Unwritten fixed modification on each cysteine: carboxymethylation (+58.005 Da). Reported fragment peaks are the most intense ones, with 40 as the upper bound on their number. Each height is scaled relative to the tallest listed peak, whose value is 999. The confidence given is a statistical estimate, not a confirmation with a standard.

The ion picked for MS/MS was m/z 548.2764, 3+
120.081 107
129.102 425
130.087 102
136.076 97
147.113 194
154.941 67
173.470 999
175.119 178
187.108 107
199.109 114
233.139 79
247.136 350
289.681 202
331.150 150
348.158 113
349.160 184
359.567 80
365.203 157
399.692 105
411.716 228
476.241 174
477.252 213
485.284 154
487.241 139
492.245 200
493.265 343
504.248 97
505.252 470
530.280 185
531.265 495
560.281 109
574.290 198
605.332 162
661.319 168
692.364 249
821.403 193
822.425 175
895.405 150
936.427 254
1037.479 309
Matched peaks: y1 +R 175.12, y4 +EST 492.25, y5 +L 605.33, y6 +S 692.36, y7 +E 821.40, y8 +D 936.43, y9 +T 1037.48, b3 +RAH 365.20, b4 +Q 493.27, b4++ 247.14, b7 +ITD 822.43, b7++ 411.72, b8++ +E 476.24
ID: RAHQITDESLESTR
Confidence: high
PTMs: none
Elemental formula: C66H111N23O26
Mass error: +0.2 ppm
Bonds covered: 9 of 13
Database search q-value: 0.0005
From protein: Synaptosomal-associated protein 23 (SNAP23, O00161)
Organism: Homo sapiens
Observed mass: 1641.807 Da
Cleavage: one end was not made by the enzyme
Residues the ladder does not order: R1-H3, E11-T13

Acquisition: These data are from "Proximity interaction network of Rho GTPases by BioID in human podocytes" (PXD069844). Sample from Homo sapiens. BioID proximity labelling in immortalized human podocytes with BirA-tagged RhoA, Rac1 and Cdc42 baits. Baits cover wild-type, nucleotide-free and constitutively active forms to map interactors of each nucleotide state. Experimental condition: material: immortalized podocytes, streptavidin pulldown; treatment: BioID bait Rac1; genotype: nucleotide-free mutant. Proteolytic enzyme: trypsin. Spectra were acquired on Orbitrap Fusion.